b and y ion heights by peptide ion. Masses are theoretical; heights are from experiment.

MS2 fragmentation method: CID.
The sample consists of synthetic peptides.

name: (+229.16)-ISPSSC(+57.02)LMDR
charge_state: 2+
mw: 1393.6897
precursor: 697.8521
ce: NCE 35
290.1459(0.03) = y2
343.2543(0.40) = b1
421.1864(0.06) = y3
430.2863(0.37) = b2
527.3391(0.03) = b3
534.2704(0.12) = y4
614.3711(0.10) = b4
701.4031(0.02) = b5
781.3331(0.07) = y6
861.4338(0.23) = b6
868.3652(0.08) = y7
965.4179(0.64) = y8
974.5178(0.22) = b7
1052.4500(1.00) = y9
1105.5583(0.14) = b8
1220.5852(0.80) = b9

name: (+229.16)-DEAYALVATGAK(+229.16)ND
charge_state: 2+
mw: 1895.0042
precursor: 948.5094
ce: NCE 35
345.1971(0.12) = b1
474.2397(0.24) = b2
545.2769(0.29) = b3
605.3456(0.11) = y3
676.3827(0.09) = y4
708.3402(0.49) = b4
711.8931(0.01) = y12(2+)
733.4042(0.39) = y5
779.3773(0.75) = b5
824.9692(0.45) = b12(2+)
834.4518(0.44) = y6
881.9906(0.58) = b13(2+)
892.4614(0.72) = b6
905.4890(1.00) = y7
991.5298(0.57) = b7
1004.5574(0.49) = y8
1062.5669(0.29) = b8
1117.6415(0.30) = y9
1163.6146(0.12) = b9
1188.6786(0.24) = y10
1220.6360(0.03) = b10
1291.6731(0.05) = b11
1351.7419(0.15) = y11
1422.7791(0.09) = y12
1551.8217(0.04) = y13

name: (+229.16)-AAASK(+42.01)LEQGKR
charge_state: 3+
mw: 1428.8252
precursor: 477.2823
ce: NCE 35
175.1190(0.10) = y1
244.6506(0.04) = y4(2+)
301.2073(0.04) = b1
303.2139(0.06) = y2
309.1719(0.03) = y5(2+)
350.7132(0.05) = b5(2+)
360.2354(0.13) = y3
365.7140(0.08) = y6(2+)
372.2444(0.06) = b2
407.2552(0.07) = b6(2+)
443.2816(0.17) = b3
450.7667(1.00) = y7(2+)
471.7765(0.52) = b7(2+)
488.2939(0.16) = y4
494.2827(0.06) = y8(2+)
529.8013(0.26) = y9(2+)
530.3136(0.14) = b4
535.8058(0.03) = b8(2+)
564.3165(0.04) = b9(2+)
565.3198(0.08) = y10(2+)
617.3365(0.28) = y5
628.3640(0.09) = b10(2+)
700.4191(0.33) = b5
730.4206(0.17) = y6
813.5032(0.08) = b6
942.5458(0.04) = b7

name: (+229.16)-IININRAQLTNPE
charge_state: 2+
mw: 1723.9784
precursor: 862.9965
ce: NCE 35
245.1132(0.03) = y2
343.2543(0.05) = b1
359.1561(0.02) = y3
456.3383(0.03) = b2
460.2038(0.02) = y4
477.3083(0.01) = b6(2+)
570.3813(0.04) = b3
573.2878(0.03) = y5
576.8561(0.04) = b8(2+)
633.3982(0.04) = b9(2+)
635.3309(0.02) = y11(2+)
683.4653(0.10) = b4
691.8730(0.05) = y12(2+)
701.3464(0.02) = y6
740.9435(1.00) = b11(2+)
772.3835(0.05) = y7
789.4699(0.28) = b12(2+)
797.5082(0.04) = b5
928.4847(0.02) = y8
953.6094(0.02) = b6
1024.6465(0.06) = b7
1042.5276(0.04) = y9
1152.7051(0.03) = b8
1155.6117(0.03) = y10
1265.7891(0.05) = b9
1269.6545(0.06) = y11
1366.8368(0.04) = b10
1382.7386(0.07) = y12
1480.8798(0.13) = b11

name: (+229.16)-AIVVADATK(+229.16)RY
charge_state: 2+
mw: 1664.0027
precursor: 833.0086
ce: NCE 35
301.2073(0.17) = b1
414.2914(0.26) = b2
434.2661(0.07) = y5(2+)
513.3598(0.30) = b3
612.4282(0.22) = b4
626.3666(0.01) = y9(2+)
664.4211(0.06) = b9(2+)
682.9086(0.04) = y10(2+)
683.4653(0.12) = b5
695.4402(0.03) = y3
742.4717(0.38) = b10(2+)
796.4879(0.04) = y4
798.4922(0.81) = b6
867.5250(1.00) = y5
869.5294(0.05) = b7
970.5771(0.01) = b8
982.5519(0.13) = y6
1053.5890(0.22) = y7
1152.6575(0.24) = y8
1251.7258(0.21) = y9
1327.8350(0.02) = b9
1364.8099(0.11) = y10

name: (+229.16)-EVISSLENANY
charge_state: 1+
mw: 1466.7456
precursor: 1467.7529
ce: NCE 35
458.2812(0.13) = b2
571.3653(0.27) = b3
658.3973(0.20) = b4
745.4293(0.23) = b5
858.5134(0.27) = b6
987.5560(0.71) = b7
1010.4789(0.02) = y9
1101.5989(0.68) = b8
1172.6360(1.00) = b9
1286.6790(0.95) = b10

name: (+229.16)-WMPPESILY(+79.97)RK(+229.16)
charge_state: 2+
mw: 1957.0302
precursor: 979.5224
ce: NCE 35
376.2757(0.09) = y1
416.2495(0.43) = b1
532.3768(0.02) = y2
544.8069(0.02) = y6(2+)
547.2900(0.84) = b2
609.3282(0.02) = y7(2+)
644.3428(0.04) = b3
657.8547(0.22) = y8(2+)
706.3810(0.38) = y9(2+)
771.9012(0.16) = y10(2+)
775.4065(0.05) = y3
791.8882(0.11) = b10(2+)
870.4381(0.19) = b5
888.4906(0.08) = y4
957.4702(0.09) = b6
1001.5746(0.03) = y5
1070.5542(0.06) = b7
1088.6067(0.20) = y6
1183.6383(0.04) = b8
1217.6493(0.09) = y7
1314.7020(0.28) = y8
1411.7548(1.00) = y9
1426.6680(0.01) = b9
1542.7953(0.12) = y10
1582.7690(0.03) = b10

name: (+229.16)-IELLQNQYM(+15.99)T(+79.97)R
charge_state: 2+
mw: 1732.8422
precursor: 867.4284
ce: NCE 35
343.2543(0.16) = b1
356.1330(0.01) = y2
454.6702(0.03) = y6(2+)
472.2969(0.35) = b2
503.1684(0.02) = y3
585.3809(0.18) = b3
666.2317(0.06) = y4
696.3049(0.07) = y10(2+)
698.4650(0.24) = b4
794.2903(0.16) = y5
826.5236(1.00) = b5
908.3332(0.12) = y6
940.5665(0.12) = b6
1036.3917(0.02) = y7
1068.6251(0.20) = b7
1149.4758(0.09) = y8
1231.6884(0.08) = b8
1262.5599(0.11) = y9
1378.7238(0.10) = b9
1391.6025(0.08) = y10
1559.7378(0.04) = b10

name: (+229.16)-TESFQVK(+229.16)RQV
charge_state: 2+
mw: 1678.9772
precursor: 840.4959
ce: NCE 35
331.2179(0.08) = b1
402.2459(0.04) = y3
460.2605(0.20) = b2
547.2925(0.11) = b3
567.3533(0.04) = y7(2+)
610.8693(0.61) = y8(2+)
639.8765(0.11) = b7(2+)
675.3906(0.07) = y9(2+)
694.3609(0.10) = b4
717.9271(0.45) = b8(2+)
759.5038(0.26) = y4
781.9564(1.00) = b9(2+)
822.4195(0.30) = b5
858.5723(0.11) = y5
921.4879(0.11) = b6
986.6309(0.12) = y6
1133.6992(0.11) = y7
1220.7313(0.29) = y8
1278.7458(0.07) = b7
1349.7739(0.12) = y9
1434.8469(0.02) = b8

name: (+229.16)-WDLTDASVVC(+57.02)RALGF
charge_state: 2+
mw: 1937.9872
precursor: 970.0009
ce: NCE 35
416.2495(0.09) = b1
461.2524(0.01) = y8(2+)
504.7684(0.01) = y9(2+)
531.2765(0.55) = b2
540.2869(0.01) = y10(2+)
563.3300(0.04) = y5
644.3605(0.11) = b3
704.8663(0.04) = y13(2+)
723.3607(0.15) = y6
745.4082(0.10) = b4
762.3798(0.04) = y14(2+)
766.8901(0.30) = b11(2+)
802.4086(0.18) = b12(2+)
822.4291(0.13) = y7
858.9507(0.20) = b13(2+)
860.4351(1.00) = b5
887.4614(0.40) = b14(2+)
921.4975(0.16) = y8
931.4723(0.14) = b6
1008.5295(0.08) = y9
1018.5043(0.13) = b7
1079.5667(0.95) = y10
1117.5728(0.13) = b8
1194.5936(0.10) = y11
1216.6411(0.12) = b9
1295.6412(0.14) = y12
1376.6718(0.04) = b10
1408.7253(0.32) = y13
1523.7522(0.10) = y14

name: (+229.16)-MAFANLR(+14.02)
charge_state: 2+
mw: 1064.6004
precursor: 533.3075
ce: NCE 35
189.1346(0.25) = y1
302.2187(0.05) = y2
361.2107(0.34) = b1
416.2616(0.04) = y3
432.2478(0.31) = b2
487.2987(0.18) = y4
579.3162(0.39) = b3
634.3671(0.29) = y5
650.3533(0.33) = b4
705.4042(0.73) = y6
764.3962(1.00) = b5
877.4803(0.56) = b6

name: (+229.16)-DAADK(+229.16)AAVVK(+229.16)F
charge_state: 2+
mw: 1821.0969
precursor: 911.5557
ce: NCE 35
345.1971(0.07) = b1
416.2343(0.05) = b2
487.2714(0.04) = b3
515.8003(0.02) = b6(2+)
523.3442(0.20) = y2
551.3188(0.03) = b7(2+)
600.8531(0.09) = b8(2+)
602.2983(0.36) = b4
610.9102(1.00) = y7(2+)
622.4125(0.19) = y3
650.3873(0.06) = b9(2+)
668.4236(0.06) = y8(2+)
703.9422(0.04) = y9(2+)
721.4810(0.12) = y4
739.4608(0.93) = y10(2+)
792.5181(0.15) = y5
829.0162(0.70) = b10(2+)
863.5552(0.20) = y6
959.5562(0.09) = b5
1030.5934(0.11) = b6
1101.6305(0.15) = b7
1200.6989(0.20) = b8
1220.8131(0.35) = y7
1299.7672(0.17) = b9
1335.8401(0.04) = y8
1406.8772(0.03) = y9
1477.9143(0.06) = y10

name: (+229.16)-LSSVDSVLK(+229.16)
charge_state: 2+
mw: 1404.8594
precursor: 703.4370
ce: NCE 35
343.2543(0.18) = b1
376.2757(0.27) = y1
430.2863(0.11) = b2
488.7975(0.02) = y7(2+)
489.3598(0.31) = y2
517.3184(0.15) = b3
588.4282(0.12) = y3
616.3867(0.13) = b4
675.4603(1.00) = y4
731.4137(0.90) = b5
790.4872(0.26) = y5
818.4457(0.14) = b6
889.5556(0.14) = y6
917.5141(0.20) = b7
976.5876(0.15) = y7
1030.5981(0.21) = b8
1063.6196(0.40) = y8

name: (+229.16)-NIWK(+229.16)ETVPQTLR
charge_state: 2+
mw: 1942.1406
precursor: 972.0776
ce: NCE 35
344.2131(0.15) = b1
389.2507(0.03) = y3
457.2972(0.21) = b2
472.2640(0.04) = y8(2+)
614.3621(0.98) = y5
615.8660(0.26) = b6(2+)
643.3765(0.14) = b3
650.8929(0.07) = y9(2+)
665.4002(0.21) = b7(2+)
713.4304(0.23) = y6
713.9266(0.04) = b8(2+)
743.9326(0.21) = y10(2+)
777.9559(0.06) = b9(2+)
800.4746(0.22) = y11(2+)
814.4781(0.47) = y7
828.4797(0.14) = b10(2+)
885.0217(0.16) = b11(2+)
943.5208(0.40) = y8
1000.6344(0.22) = b4
1129.6770(0.48) = b5
1230.7247(0.33) = b6
1300.7786(0.27) = y9
1329.7931(1.00) = b7
1426.8458(0.03) = b8
1486.8579(0.41) = y10
1554.9044(0.05) = b9
1599.9420(0.16) = y11
1655.9521(0.04) = b10
1769.0361(0.19) = b11